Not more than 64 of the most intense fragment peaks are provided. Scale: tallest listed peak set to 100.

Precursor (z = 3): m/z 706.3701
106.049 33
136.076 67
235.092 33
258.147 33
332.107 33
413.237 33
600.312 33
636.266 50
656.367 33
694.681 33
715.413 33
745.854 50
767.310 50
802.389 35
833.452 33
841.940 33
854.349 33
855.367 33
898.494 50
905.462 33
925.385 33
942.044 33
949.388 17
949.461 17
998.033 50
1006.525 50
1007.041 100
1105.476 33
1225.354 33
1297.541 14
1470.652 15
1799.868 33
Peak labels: y1 +S 106.049, y2 +E 235.092, b15(2+) 841.940, b16(2+) +I 898.494, b18(2+) +SE 1006.525, y18-NH3(2+) 1007.041, b4-NH3 413.237, b15-NH3(2+) 833.452, b18-NH3(2+) 998.033
First choice: STIKKEETITDLHSVISES, tentative

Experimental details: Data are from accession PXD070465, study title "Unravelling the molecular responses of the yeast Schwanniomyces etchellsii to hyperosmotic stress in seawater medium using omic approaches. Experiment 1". Sample conditions: organism: Schwanniomyces etchellsii; strain: CECT 11406; material: yeast cells. The peptides result from digestion with trypsin. Spectrometer: TripleTOF 6600+.